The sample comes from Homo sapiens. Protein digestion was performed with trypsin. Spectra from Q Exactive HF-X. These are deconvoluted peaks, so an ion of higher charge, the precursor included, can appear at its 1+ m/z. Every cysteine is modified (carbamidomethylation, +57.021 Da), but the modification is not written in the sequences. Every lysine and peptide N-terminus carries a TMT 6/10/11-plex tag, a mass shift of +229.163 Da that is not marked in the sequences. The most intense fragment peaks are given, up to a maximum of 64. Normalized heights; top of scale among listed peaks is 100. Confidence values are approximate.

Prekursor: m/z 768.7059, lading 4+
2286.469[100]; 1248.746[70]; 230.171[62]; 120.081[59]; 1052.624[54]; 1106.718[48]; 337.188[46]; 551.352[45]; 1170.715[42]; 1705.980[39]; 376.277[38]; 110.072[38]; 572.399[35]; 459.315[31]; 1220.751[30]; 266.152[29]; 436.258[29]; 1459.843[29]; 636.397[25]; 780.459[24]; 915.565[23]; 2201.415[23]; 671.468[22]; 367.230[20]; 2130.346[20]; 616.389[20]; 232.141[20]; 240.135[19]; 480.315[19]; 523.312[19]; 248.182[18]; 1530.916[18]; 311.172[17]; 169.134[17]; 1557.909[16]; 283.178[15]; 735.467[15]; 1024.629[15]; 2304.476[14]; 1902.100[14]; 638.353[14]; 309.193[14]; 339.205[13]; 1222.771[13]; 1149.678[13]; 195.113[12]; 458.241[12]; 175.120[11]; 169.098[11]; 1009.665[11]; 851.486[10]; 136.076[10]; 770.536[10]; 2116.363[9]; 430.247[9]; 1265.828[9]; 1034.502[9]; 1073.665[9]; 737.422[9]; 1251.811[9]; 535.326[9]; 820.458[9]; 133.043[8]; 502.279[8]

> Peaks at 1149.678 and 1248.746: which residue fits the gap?
That is a gap of 99.068, so it matches valine (V) (residue mass 99.068).

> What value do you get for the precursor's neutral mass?
(m/z − 1.00728) × 4 = 3070.794 Da.

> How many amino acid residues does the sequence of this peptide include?
The peptide has 26 residues.

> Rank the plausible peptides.
HLAPPGLHPVPGGVFPVPPAAVVLM[Oxidation]K 0.99

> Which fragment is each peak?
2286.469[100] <?>; 1248.746[70] <b10>; 230.171[62] <whole tag>; 120.081[59] <immonium F>; 1052.624[54] <b8>; 1106.718[48] <y9-CH4SO>; 337.188[46] <internal-PPAA>; 551.352[45] <b3>; 1170.715[42] <y9>; 1705.980[39] <b15>; 376.277[38] <y1>; 110.072[38] <immonium H>; 572.399[35] <y3-CH4SO>; 459.315[31] <y2-CH4SO>; 1220.751[30] <a10>; 266.152[29] <internal-APP>; 436.258[29] <internal-PPAAV>; 1459.843[29] <b13>; 636.397[25] <y3>; 780.459[24] <?>; 915.565[23] <b7>; 2201.415[23] <?>; 671.468[22] <y4-CH4SO>; 367.230[20] <b1>; 2130.346[20] <?>; 616.389[20] <?>; 232.141[20] <?>; 240.135[19] <internal-PAA>; 480.315[19] <b2>; 523.312[19] <y2>; 248.182[18] <?>; 1530.916[18] <?>; 311.172[17] <internal-VPGG>; 169.134[17] <?>; 1557.909[16] <?>; 283.178[15] <?>; 735.467[15] <y4>; 1024.629[15] <a8>; 2304.476[14] <?>; 1902.100[14] <b17>; 638.353[14] <?>; 309.193[14] <?>; 339.205[13] <internal-PAAV>; 1222.771[13] <?>; 1149.678[13] <b9>; 195.113[12] <?>; 458.241[12] <internal-PGGVF>; 175.120[11] <?>; 169.098[11] <?>; 1009.665[11] <y8-CH4SO>; 851.486[10] <?>; 136.076[10] <?>; 770.536[10] <y5-CH4SO>; 2116.363[9] <?>; 430.247[9] <?>; 1265.828[9] <?>; 1034.502[9] <?>; 1073.665[9] <y8>; 737.422[9] <?>; 1251.811[9] <?>; 535.326[9] <internal-PPAAVV>; 820.458[9] <?>; 133.043[8] <?>; 502.279[8] <internal-PPGLH>